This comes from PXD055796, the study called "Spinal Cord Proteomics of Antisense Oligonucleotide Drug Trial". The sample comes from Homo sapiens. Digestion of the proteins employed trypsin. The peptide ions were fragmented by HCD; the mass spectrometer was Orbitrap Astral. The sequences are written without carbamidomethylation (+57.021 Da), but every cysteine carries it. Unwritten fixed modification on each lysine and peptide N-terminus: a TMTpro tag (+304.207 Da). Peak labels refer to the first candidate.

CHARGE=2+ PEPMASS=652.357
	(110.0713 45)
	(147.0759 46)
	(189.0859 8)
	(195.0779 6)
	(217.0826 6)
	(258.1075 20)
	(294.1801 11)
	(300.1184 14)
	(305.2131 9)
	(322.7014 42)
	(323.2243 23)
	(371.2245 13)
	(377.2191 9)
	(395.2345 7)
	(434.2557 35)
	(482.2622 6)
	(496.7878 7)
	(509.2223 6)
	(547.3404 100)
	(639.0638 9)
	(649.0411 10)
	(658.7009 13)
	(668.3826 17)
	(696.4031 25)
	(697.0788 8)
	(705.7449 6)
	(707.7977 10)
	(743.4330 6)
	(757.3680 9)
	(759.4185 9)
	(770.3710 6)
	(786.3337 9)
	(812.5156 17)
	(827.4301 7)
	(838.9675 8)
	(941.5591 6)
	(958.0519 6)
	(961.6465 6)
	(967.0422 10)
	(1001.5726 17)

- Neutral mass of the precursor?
  Subtract 1.00728 from the m/z and multiply the result by 2: 1302.699 Da.

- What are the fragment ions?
  147.0759: y1, 757.3680: y7, 434.2557: b1, 547.3404: b2, 941.5591: b6, 258.1075: y2-H2O, 294.1801: int PPV, 482.2622: int PPVTS, 305.2131: tag ion

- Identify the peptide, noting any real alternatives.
  ELPPVTSEQ, probability 0.98

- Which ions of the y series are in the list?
  y1 and y7.